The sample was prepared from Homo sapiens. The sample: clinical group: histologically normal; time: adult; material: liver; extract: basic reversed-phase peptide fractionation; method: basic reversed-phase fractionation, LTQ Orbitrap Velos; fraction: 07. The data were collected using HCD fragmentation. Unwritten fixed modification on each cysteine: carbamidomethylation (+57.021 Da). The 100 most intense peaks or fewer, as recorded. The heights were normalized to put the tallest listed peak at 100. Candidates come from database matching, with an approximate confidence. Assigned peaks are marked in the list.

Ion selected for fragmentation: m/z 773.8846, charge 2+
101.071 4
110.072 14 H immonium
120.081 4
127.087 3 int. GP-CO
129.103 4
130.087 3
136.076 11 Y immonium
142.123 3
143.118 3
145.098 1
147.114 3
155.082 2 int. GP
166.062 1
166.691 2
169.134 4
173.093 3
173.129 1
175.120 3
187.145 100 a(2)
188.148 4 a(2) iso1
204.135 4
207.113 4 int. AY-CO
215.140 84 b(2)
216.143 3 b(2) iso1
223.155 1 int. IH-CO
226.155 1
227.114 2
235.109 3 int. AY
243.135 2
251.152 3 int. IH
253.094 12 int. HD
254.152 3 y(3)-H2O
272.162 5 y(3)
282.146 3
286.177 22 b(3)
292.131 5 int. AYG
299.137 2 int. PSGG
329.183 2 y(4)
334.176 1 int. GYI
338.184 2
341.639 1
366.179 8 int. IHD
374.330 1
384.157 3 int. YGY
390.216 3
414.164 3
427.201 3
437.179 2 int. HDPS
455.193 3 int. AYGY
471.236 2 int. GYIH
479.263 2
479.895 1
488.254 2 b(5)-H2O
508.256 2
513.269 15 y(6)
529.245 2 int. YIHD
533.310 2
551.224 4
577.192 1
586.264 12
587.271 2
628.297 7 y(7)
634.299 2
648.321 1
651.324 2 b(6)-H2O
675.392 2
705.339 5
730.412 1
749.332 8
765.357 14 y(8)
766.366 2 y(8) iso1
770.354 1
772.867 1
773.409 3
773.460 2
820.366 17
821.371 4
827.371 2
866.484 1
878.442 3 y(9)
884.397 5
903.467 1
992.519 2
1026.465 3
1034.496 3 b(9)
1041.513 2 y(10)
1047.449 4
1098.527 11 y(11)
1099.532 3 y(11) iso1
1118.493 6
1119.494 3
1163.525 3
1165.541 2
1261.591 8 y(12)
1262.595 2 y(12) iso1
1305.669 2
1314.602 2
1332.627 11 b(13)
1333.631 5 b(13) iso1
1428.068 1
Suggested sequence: TIAYGYIHDPSGGPV (confidence 99%)
PTMs: none
Monoisotopic mass: 1545.7464 Da
Precursor error: +5.4 ppm
Bonds covered: 11 of 14
Source protein: Sarcosine dehydrogenase, mitochondrial (SARDH, Q9UL12)
Residues: 864-878
Organism: Homo sapiens
Precursor neutral mass: 1545.755 Da